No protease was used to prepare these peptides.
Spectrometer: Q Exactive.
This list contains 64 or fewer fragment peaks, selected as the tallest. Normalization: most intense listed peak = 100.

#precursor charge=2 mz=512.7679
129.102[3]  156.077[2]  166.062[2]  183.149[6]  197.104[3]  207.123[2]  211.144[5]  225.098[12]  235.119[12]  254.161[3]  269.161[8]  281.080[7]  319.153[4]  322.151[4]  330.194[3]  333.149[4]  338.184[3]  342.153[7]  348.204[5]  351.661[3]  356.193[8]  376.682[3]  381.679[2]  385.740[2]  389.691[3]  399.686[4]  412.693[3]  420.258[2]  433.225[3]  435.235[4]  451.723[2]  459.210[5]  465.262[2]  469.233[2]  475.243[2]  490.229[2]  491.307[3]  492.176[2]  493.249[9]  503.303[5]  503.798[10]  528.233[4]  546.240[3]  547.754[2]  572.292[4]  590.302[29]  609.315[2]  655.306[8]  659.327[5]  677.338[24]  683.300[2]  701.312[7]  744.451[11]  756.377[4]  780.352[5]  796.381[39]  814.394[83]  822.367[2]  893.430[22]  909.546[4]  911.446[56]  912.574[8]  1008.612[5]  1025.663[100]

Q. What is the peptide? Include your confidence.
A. LPHSPHSHL (confident)

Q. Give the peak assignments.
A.
mz,ion
269.161,y2
356.193,y3
493.249,y4
590.302,y5
677.338,y6
814.394,y7
911.446,y8
211.144,b2
348.204,b3
435.235,b4
756.377,b7
893.430,b8
338.184,y3-H2O
475.243,y4-H2O
572.292,y5-H2O
659.327,y6-H2O
796.381,y7-H2O
330.194,b3-H2O
183.149,a2
197.104,HS-CO internal
207.123,PH-CO internal
225.098,HS internal
235.119,PH internal
322.151,PHS internal
459.210,HSPH internal